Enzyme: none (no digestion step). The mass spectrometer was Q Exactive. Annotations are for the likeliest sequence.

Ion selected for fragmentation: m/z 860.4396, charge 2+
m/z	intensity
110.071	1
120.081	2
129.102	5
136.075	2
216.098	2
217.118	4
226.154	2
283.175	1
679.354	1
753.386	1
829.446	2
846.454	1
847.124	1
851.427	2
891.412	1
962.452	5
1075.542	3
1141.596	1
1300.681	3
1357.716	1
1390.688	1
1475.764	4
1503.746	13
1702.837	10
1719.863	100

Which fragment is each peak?
* 217.118 = y2
* 891.412 = y8
* 962.452 = y9
* 1075.542 = y10
* 1300.681 = y12
* 1357.716 = y13
* 679.354 = y13^2+
* 216.098 = b2
* 829.446 = b8
* 1390.688 = b13
* 1503.746 = b14
* 1475.764 = a14
* 851.427 = p-H2O^2+
* 1719.863 = p
* 283.175 = internal GPK
* 120.081 = immonium F

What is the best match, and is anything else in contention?
- NTFGPKIAGMC[Carbamidomethyl]RGIPT: very strong

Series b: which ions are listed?
b2, b8, b13 and b14.

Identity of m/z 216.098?
That peak, m/z 216.098, is b2: the first 2 residues (NT), charge 1+.